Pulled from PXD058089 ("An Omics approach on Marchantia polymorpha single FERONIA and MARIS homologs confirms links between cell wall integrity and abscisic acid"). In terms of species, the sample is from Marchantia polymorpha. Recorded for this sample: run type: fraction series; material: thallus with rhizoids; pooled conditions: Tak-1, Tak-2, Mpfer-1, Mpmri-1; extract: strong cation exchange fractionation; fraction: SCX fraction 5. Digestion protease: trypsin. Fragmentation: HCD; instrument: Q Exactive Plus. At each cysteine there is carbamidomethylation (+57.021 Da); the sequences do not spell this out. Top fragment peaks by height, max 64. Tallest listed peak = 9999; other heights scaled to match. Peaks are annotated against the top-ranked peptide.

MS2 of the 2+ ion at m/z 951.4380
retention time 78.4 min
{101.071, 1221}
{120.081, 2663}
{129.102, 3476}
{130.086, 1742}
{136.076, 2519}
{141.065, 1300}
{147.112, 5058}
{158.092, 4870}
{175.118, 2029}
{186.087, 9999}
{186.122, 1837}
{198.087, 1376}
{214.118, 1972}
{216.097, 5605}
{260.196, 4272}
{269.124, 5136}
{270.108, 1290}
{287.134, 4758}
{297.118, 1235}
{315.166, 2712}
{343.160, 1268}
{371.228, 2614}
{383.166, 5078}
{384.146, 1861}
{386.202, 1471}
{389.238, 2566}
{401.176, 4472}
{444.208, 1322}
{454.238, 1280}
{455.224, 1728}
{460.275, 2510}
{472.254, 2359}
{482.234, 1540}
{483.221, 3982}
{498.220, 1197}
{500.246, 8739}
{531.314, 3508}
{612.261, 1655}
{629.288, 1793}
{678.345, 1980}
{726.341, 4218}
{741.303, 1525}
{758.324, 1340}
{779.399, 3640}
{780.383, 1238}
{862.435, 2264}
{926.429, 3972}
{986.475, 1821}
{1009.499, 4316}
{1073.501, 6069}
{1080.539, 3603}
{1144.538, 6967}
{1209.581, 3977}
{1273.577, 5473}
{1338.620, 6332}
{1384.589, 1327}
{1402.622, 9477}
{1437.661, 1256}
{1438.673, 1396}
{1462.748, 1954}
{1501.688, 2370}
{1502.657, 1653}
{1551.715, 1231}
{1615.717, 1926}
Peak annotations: immonium F 120.08, y1-H2O 129.10, y1-NH3 130.09, y1 147.11, a2 158.09, b2 186.09, int NV-CO 186.12, int TN-H2O 198.09, int NV 214.12, int TN 216.10, y2 260.20, b3-H2O 269.12, b3-NH3 270.11, b3 287.13, int TNV 315.17, int NVE 343.16, y3-H2O 371.23, b4-H2O 383.17, b4-NH3 384.15, int ATNV 386.20, y3 389.24, b4 401.18, int TNVE 444.21, y4 460.28, b5-H2O 482.23, b5-NH3 483.22, b5 500.25, y5 531.31, b6-NH3 612.26, b6 629.29, y6 678.35, b7-NH3 741.30, b7 758.32, y7 779.40, y8-CH4SO 862.44, y8 926.43, y9-CH4SO 1009.50, y9 1073.50, y10-CH4SO 1080.54, y10 1144.54, y11-CH4SO 1209.58, y11 1273.58, y12-CH4SO 1338.62, y12 1402.62, y13 1501.69, y14 1615.72
Assignment: NATNVEEAFM[Oxidation]TM[Oxidation]AAEIK
Confidence: 99%
PTMs: oxidation on M10 and oxidation on M12 | Calculated monoisotopic mass: 1900.8547 Da | Intensity explained: 84% | Bonds covered: 15 of 16 | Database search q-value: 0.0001 | Precursor neutral mass: 1900.861 Da | Residues the ladder does not order: N1-A2